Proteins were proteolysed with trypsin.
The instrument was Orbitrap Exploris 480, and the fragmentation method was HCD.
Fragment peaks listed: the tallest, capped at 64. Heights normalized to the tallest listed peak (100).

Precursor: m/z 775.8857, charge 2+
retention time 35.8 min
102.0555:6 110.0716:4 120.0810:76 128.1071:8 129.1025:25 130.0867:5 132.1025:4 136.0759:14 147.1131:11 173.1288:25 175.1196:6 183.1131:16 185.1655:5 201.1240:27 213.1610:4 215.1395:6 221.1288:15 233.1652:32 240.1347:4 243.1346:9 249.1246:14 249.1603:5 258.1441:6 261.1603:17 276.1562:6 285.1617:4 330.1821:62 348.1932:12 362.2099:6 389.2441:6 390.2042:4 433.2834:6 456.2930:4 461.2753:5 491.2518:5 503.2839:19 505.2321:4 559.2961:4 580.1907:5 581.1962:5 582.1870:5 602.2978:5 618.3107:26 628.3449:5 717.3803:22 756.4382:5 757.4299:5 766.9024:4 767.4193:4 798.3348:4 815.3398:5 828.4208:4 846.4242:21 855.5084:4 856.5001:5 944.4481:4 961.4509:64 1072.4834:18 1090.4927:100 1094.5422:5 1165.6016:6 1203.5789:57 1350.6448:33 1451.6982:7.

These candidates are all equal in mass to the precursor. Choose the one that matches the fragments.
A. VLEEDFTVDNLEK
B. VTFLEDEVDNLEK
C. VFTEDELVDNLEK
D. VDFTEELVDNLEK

Option: B; peptide: VTFLEDEVDNLEK.

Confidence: near certain, 99%
Fragment matches:
y9 1090.4927
Imm-F 120.0810
y8 961.4509
b3-18 330.1821
y10 1203.5789
y11 1350.6448
int(FL-28) 233.1652
b2 201.1240
y5 618.3107
y1-18 129.1025
a2 173.1288
y6 717.3803
y7 846.4242
y4 503.2839
y9-18 1072.4834
int(FL) 261.1603
b2-18 183.1131
int(TF-28) 221.1288
int(TF) 249.1246
b3 348.1932
y1 147.1131
int(LE) 243.1346
y12 1451.6982
a4 433.2834
y3 389.2441
int(LE-28) 215.1395
Imm-E 102.0555
y2 276.1562
y2-18 258.1441
int(TFL) 362.2099
b4 461.2753
y10(2+) 602.2978
int(TFLE) 491.2518
y1-17 130.0867
int(FLE) 390.2042
int(FLED) 505.2321